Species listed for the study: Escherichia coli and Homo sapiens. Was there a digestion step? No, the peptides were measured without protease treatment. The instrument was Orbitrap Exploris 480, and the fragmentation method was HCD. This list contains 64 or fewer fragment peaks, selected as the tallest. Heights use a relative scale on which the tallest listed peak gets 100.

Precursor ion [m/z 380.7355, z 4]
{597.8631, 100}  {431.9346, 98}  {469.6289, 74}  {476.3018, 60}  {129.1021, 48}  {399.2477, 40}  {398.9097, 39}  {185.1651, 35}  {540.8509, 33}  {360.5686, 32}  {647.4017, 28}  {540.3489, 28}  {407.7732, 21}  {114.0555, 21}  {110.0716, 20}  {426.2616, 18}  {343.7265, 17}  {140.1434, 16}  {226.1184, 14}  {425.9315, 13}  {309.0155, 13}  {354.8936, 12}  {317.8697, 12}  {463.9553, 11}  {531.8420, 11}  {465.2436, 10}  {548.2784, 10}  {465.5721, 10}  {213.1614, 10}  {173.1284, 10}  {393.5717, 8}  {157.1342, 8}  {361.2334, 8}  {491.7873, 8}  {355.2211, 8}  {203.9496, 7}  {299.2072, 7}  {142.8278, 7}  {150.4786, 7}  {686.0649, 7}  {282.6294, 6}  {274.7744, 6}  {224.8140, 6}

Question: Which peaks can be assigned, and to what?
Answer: y5++ = 343.7265, y6++ = 407.7732, y7++ = 476.3018, y7+++ = 317.8697, y8++ = 540.3489, y8+++ = 360.5686, y9++ = 597.8631, y9+++ = 398.9097, y10++ = 647.4017, y10+++ = 431.9346, y11+++ = 469.6289, b1 = 114.0555, y8-NH3++ = 531.8420, int. LV-CO = 185.1651, int. LV = 213.1614, imm H = 110.0716, y9+++ iso1 = 399.2477, y8++ iso1 = 540.8509

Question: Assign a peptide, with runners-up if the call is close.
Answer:
1. (+42.01)-ALVDKHKVKRQR (confidence 99%)

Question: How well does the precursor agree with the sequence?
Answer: m/z (calc) = 380.7349; error = +1.5 ppm.

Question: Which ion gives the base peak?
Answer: That's y9++ at m/z 597.8631, in other words the last 9 residues (DKHKVKRQR), charge 2+.

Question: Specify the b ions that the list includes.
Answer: b1.

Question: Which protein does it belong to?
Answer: C-terminal-binding protein 2 (CTBP2, P56545, Homo sapiens), residues 2 to 13.